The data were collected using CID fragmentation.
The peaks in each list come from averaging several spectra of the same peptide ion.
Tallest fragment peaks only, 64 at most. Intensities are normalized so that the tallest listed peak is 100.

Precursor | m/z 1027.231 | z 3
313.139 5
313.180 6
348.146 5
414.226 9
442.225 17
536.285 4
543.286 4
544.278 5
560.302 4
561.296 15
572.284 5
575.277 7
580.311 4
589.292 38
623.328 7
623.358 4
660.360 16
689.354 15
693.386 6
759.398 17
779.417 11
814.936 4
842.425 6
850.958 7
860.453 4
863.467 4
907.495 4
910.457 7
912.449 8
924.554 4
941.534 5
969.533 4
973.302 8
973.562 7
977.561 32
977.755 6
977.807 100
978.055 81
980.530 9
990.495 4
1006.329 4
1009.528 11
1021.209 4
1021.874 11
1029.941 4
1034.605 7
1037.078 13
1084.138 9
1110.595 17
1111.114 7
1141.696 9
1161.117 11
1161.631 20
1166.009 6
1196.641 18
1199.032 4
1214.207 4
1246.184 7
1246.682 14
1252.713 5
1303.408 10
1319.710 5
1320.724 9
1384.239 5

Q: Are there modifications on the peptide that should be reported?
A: Negative.

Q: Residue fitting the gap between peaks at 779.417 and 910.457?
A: The distance between the peaks is 131.040, which fits the residue mass of methionine (M), 131.040.

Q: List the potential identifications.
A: AGIAEFVATFLFLYISILTVMGVSKSSSK
Match probability: 0.99

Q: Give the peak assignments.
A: {"589.292": "b6", "1161.631": "y21++ iso1", "1196.641": "y22++", "759.398": "b8", "1110.595": "y11", "442.225": "b5", "660.360": "y13-NH3++", "561.296": "a6", "1246.682": "y23++ iso1", "1037.078": "y19++", "1009.528": "y10", "1161.117": "y21++", "779.417": "y8", "414.226": "a5", "980.530": "y18++", "1246.184": "y23++", "623.328": "y6", "910.457": "y9", "313.180": "b4", "842.425": "b9-H2O", "348.146": "AEF internal", "1319.710": "y24++", "1384.239": "y25++", "536.285": "y5", "860.453": "b9", "1021.209": "precursor-H2O+++"}

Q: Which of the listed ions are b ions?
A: b4, b5, b6, b8 and b9.

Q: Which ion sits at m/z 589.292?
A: The peak at m/z 589.292 is assigned to b6, which represents the first 6 residues (AGIAEF), charge 1+.

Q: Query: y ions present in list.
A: y5, y6, y8, y9, y10, y11, y18, y19, y21, y22, y23, y24 and y25.

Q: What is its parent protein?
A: Aquaporin PIP1-5 (PIP1-5, Q9AR14), residues 55 to 83.